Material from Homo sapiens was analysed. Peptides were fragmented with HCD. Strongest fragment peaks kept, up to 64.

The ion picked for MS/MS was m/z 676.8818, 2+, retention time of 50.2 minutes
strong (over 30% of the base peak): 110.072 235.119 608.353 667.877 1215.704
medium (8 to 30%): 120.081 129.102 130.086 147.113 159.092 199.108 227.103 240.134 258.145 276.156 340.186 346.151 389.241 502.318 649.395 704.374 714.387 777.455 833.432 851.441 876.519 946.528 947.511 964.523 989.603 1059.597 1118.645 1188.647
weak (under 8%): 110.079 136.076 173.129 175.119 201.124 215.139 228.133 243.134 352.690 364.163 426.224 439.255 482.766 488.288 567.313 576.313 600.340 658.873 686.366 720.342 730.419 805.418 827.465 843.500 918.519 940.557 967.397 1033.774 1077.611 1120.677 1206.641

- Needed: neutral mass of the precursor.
  The expression (m/z − 1.00728) × 2 evaluates to 1351.749 Da.

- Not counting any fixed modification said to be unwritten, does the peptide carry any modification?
  No, none.

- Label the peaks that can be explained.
  110.072: Imm-H; 120.081: Imm-F; 129.102: y1-18; 130.086: y1-17; 147.113: y1; 199.108: internal PE-28; 215.139: internal EI-28; 227.103: internal PE; 228.133: internal VQ; 235.119: b2; 243.134: internal EI; 258.145: y2-18; 276.156: y2; 340.186: internal PEI; 346.151: b3-18; 352.690: b6^2; 364.163: b3; 389.241: y3; 426.224: b7^2; 439.255: internal PEIV; 482.766: b8^2; 488.288: internal IVQF; 502.318: y4; 567.313: internal PEIVQ; 576.313: b5; 608.353: y10^2; 649.395: y5; 667.877: precursor-18^2; 686.366: b6-18; 704.374: b6; 714.387: internal PEIVQF; 777.455: y6; 833.432: b7-18; 851.441: b7; 876.519: y7; 964.523: b8; 989.603: y8; 1059.597: b9-18; 1077.611: b9; 1118.645: y9; 1188.647: b10-18; 1206.641: b10; 1215.704: y10

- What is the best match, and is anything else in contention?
  HPEIVQFLLEK
Reliability: very strong, 99%
Lower-ranked matches: n/a

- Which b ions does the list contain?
  b2, b3, b5, b6, b7, b8, b9 and b10.

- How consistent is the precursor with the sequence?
  The error is -0.7 ppm, given a calculated m/z of 676.8823.

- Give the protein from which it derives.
  NAD-capped RNA hydrolase NUDT12 (NUDT12, Q9BQG2), residues 58 to 68.

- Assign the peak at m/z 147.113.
  The peak at m/z 147.113 is y1: the last residue (K), charge 1+.